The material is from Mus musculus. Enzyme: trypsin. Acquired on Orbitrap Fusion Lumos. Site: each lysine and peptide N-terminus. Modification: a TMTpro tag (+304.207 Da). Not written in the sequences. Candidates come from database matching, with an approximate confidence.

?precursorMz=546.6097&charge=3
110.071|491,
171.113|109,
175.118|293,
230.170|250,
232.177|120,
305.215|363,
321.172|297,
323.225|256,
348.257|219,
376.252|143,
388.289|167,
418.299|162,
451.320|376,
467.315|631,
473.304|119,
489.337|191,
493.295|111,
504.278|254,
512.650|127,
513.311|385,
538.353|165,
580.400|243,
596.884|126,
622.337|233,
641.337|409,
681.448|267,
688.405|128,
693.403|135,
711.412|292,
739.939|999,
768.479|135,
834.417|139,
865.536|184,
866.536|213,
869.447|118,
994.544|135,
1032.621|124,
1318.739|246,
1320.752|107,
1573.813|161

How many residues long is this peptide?
Length: 11 residues.

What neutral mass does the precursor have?
1636.807 Da, from (m/z − 1.00728) × 3.

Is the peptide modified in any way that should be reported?
Yes, namely oxidation on M4.

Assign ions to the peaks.
175.118  y1+
504.278  y4+
641.337  y5+
321.172  y5++
869.447  y7+
493.295  b2+
622.337  b3+
834.417  b5-CH4SO+
110.071  immonium H
305.215  tag ion

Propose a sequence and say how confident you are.
STEM(ox)EVHELSR
Est. probability: 0.99
Alternatives: -

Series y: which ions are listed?
y1, y4, y5 and y7.